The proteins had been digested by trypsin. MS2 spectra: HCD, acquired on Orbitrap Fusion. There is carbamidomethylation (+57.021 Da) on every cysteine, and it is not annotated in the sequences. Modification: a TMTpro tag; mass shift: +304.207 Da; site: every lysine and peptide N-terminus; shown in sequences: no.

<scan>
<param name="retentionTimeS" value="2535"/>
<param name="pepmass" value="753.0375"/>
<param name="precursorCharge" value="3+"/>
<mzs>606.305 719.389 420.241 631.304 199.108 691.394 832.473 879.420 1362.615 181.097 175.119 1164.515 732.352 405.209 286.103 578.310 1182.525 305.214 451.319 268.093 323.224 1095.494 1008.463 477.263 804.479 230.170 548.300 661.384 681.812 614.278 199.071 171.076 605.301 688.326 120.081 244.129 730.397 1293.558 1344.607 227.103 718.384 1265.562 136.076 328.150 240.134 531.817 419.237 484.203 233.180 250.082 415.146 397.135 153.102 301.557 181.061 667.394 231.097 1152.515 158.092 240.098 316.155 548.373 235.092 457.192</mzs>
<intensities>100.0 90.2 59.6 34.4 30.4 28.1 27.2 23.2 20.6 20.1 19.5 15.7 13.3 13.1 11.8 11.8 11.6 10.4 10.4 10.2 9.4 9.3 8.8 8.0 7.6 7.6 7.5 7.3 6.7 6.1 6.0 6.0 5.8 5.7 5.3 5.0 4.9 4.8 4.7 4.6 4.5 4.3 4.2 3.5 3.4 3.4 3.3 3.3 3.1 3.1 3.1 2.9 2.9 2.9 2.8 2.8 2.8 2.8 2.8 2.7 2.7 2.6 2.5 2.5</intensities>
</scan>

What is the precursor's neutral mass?
2256.091 Da; that is (m/z − 1.00728) times 3.

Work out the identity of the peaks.
631.30 → y5
879.42 → y7
1362.62 → y12-CH4SO
175.12 → y1
1164.52 → y10-H2O
732.35 → y6
405.21 → y3
1182.53 → y10
305.21 → intact tag
1095.49 → y9
1008.46 → y8
614.28 → y5-NH3
120.08 → immonium F
1265.56 → y11-CH4SO
328.15 → internal-TPE
158.09 → y1-NH3
316.16 → y5++
457.19 → internal-PETE

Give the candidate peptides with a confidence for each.
NGEIIPM(+15.99)SSEFTPETER, 98%

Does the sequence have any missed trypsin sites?
Zero missed sites.